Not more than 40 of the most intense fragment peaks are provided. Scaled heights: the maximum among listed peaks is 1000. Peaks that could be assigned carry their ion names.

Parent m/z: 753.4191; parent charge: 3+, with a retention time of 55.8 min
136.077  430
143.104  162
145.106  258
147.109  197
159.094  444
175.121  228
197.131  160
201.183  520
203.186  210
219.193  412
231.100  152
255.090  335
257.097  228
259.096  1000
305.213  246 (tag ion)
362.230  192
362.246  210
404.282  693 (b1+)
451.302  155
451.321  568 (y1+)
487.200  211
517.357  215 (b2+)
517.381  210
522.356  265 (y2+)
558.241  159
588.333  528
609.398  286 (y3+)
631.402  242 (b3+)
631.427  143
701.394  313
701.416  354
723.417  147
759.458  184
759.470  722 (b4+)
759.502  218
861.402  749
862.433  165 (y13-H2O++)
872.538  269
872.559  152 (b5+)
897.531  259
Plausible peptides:
1. (+304.21)-VLNQLLTEMDGMSAK(+304.21) (secure)
Molecular formula: C83[13C]14H168N24[15N]2O30S2 | Theoretical neutral mass: 2257.2271 Da | Error: +3.7 ppm | Share of listed intensity explained: 28% | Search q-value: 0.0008

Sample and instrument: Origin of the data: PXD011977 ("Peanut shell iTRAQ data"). organism=Arachis hypogaea. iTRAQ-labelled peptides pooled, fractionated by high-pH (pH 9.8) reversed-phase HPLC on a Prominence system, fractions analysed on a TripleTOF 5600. Sample conditions: run type: fraction series; material: shell; extract: high-pH reversed-phase peptide fraction; itraq channels: mixed treatment conditions. Digestion: trypsin. The measurements were made on TripleTOF 5600.